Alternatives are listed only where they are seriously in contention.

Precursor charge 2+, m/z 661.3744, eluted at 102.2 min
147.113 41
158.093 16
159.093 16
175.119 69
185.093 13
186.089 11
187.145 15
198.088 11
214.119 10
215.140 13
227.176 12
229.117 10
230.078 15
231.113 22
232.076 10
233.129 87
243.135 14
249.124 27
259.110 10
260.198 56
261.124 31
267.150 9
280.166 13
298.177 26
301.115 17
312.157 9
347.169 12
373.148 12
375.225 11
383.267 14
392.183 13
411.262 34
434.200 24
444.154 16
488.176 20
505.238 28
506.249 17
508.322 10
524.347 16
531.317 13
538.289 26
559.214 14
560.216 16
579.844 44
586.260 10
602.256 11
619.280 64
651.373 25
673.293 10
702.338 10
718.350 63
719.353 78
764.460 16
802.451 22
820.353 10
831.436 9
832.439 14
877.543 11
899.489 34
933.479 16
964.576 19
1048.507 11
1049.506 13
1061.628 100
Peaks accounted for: 147.11 -> y(1)+, 260.20 -> y(2)+, 375.23 -> y(3)+, 538.29 -> y(4)+, 651.37 -> y(5)+, 764.46 -> y(6)+, 877.54 -> y(7)+, 964.58 -> y(8)+, 1061.63 -> y(9)+, 531.32 -> y(9)++, 579.84 -> y(10)++, 261.12 -> b(2)+, 233.13 -> a(2)+, 280.17 -> internal-PSL-H2O, 298.18 -> internal-PSL, 392.18 -> internal-IYD, 411.26 -> internal-PSLI, 524.35 -> internal-PSLII
Possible peptides:
* YPPSLIIYDLK, secure, 99%
PTMs: none | Chemical formula: C65H100N12O17 | Calculated monoisotopic mass: 1320.7329 Da | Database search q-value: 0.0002 | Observed mass: 1320.734 Da | Order not shown by the fragments: none
Probably co-isolated: EFNDALELDTIVNASGDR (3+), giving 175.12 -> y(1)+, 347.17 -> y(3)+, 434.20 -> y(4)+, 505.24 -> y(5)+, 619.28 -> y(6)+, 718.35 -> y(7)+, 831.44 -> y(8)+

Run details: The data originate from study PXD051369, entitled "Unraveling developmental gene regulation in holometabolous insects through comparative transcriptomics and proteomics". The sample under study is from Bombyx mori. Experimental condition: material: whole animal; time: pupa, day 3 post-pupation; stage: pupa. Digestion enzyme: trypsin. Spectra were acquired by HCD fragmentation; the instrument was Orbitrap Exploris 480.